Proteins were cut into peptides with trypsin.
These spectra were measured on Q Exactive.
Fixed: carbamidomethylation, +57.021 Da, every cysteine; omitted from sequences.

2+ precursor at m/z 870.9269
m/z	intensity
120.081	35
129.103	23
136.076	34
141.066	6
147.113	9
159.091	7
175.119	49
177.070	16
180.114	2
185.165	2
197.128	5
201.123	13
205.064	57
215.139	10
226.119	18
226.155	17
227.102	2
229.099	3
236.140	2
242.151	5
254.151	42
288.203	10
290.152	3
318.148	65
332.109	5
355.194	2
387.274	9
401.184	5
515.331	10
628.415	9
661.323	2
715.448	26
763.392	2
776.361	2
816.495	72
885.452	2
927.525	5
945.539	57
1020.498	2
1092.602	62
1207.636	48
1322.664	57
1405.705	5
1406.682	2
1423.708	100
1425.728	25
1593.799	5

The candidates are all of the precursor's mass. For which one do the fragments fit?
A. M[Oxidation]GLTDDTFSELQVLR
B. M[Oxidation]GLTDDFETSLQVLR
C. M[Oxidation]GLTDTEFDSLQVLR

Candidate B. Matched fragment ions of the b and y series: 12 for A, 15 for B and 12 for C.

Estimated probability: 99%
Marked peaks: 175.119 [y1], 288.203 [y2], 387.274 [y3], 515.331 [y4], 628.415 [y5], 715.448 [y6], 816.495 [y7], 945.539 [y8], 1092.602 [y9], 1207.636 [y10], 1322.664 [y11], 1423.708 [y12], 1593.799 [y14], 205.064 [b2], 318.148 [b3], 927.525 [y8-H2O], 1405.705 [y12-H2O], 1406.682 [y12-NH3], 141.066 [b2-CH4SO], 254.151 [b3-CH4SO], 401.184 [b4-H2O], 177.070 [a2], 290.152 [a3], 197.128 [LT-H2O internal], 201.123 [SL internal], 215.139 [LT internal], 242.151 [LQ internal], 332.109 [TDD internal], 120.081 [imm(F)]